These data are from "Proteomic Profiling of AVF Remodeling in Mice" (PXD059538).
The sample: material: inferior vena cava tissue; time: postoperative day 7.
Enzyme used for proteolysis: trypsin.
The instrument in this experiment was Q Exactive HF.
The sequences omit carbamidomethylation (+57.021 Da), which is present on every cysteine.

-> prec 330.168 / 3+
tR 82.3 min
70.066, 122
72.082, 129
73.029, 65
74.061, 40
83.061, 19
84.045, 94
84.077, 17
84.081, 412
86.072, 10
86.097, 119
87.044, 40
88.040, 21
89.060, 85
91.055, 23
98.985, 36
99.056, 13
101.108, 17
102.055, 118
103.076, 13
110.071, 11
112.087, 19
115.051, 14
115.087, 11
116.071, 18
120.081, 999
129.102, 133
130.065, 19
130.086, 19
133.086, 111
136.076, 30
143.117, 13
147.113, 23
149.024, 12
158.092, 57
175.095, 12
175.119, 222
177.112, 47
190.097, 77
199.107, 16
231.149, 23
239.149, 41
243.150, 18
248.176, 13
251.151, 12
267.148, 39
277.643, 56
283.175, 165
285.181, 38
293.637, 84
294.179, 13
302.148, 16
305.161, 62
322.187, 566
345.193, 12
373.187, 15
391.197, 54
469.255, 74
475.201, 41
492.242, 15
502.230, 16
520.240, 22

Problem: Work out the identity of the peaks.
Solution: 175.119 y1 +R | 322.187 y2 +F | 469.255 y3 +F | 391.197 b3 +KFD | 520.240 b4 +E | 158.092 y1-NH3 | 305.161 y2-NH3 | 373.187 b3-H2O | 502.230 b4-H2O | 101.108 a1 | 248.176 a2 | 492.242 a4 | 84.045 imm E-H2O | 84.081 imm K-NH3 | 88.040 imm D | 102.055 imm E | 112.087 imm R-NH3 | 120.081 imm F

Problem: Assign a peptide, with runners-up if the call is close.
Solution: KFDEFFR
Certainty: highly likely, 95%

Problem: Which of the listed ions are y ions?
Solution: y1, y2 and y3.